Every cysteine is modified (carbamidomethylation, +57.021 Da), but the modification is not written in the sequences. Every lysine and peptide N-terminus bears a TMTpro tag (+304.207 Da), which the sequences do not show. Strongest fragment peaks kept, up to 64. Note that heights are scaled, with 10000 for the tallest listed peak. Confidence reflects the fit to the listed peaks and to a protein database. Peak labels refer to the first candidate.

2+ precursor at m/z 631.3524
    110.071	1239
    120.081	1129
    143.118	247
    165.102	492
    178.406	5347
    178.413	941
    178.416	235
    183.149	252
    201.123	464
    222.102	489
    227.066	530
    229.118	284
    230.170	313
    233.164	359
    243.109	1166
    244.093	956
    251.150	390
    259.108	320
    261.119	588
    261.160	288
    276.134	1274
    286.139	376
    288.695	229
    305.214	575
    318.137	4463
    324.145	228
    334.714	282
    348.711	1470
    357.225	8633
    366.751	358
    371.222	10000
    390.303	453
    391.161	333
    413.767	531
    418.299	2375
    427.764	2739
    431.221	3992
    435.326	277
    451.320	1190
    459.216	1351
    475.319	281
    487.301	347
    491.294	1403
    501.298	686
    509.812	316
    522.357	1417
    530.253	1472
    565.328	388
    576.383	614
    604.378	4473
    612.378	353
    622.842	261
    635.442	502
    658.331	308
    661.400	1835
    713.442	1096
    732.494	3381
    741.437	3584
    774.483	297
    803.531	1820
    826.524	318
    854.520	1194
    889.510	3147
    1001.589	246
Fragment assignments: y2 +QN 261.12, y5 +HLF 658.33, b1 +L 418.30, b2 +W 604.38, b3 +H 741.44, b4 +L 854.52, b4(2+) 427.76, b5 +F 1001.59, b5(2+) 501.30, b6(2+) +Q 565.33, y2-H2O 243.11, y2-NH3 244.09, y3-NH3 391.16, a1 390.30, a2 576.38, a3 713.44, a4 826.52, parent-NH3(2+) 622.84, imm(H) 110.07, imm(F) 120.08, cleaved tag 305.21
Suggested sequence: LWHLFQN - secure, 98%
Mods: only the fixed ones
Bonds covered: 6 of 6
Protein's organism: Homo sapiens
Observed mass: 1260.690 Da

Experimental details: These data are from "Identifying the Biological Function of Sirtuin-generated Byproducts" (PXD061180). Organism: Homo sapiens. Recorded for this sample: strain: HCT116; material: cell lysate; extract: soluble fraction after 48-58 °C heat gradient; multiplexed treatments: water control, O-acetyl-ADP-ribose, ADP-ribose, nicotinamide, NAD, AMP (1 mM each). Enzymatic digestion was performed using trypsin. Instrument used: Orbitrap Fusion Lumos. Fragmentation used: HCD.